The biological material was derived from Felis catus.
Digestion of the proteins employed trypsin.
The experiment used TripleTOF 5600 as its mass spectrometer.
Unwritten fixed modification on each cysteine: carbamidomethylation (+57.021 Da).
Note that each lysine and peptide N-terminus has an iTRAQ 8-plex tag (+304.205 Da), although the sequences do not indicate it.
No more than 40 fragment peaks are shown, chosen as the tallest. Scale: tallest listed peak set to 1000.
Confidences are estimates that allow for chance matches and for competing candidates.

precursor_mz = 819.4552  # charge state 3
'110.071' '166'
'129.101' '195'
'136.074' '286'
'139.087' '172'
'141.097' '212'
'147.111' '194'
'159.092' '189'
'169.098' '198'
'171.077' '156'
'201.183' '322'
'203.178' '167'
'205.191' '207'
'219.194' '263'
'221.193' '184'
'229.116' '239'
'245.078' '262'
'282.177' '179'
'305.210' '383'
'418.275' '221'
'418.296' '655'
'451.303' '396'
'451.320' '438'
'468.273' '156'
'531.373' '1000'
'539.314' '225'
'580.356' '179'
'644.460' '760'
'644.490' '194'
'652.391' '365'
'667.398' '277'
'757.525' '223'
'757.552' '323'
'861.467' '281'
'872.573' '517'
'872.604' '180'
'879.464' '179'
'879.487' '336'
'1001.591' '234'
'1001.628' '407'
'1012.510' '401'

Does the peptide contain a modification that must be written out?
None.

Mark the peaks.
451.320 (y1 +K), 580.356 (y2 +E), 667.398 (y3 +S), 1012.510 (y6 +DTE), 418.296 (b1 +I), 531.373 (b2 +L), 644.460 (b3 +L), 757.552 (b4 +L), 872.573 (b5 +D), 1001.628 (b6 +E), 879.464 (y5-H2O), 229.116 (int(LD)), 245.078 (int(DE)), 305.210 (whole tag)

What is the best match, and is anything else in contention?
ILLLDEATSALDTESEK (very high)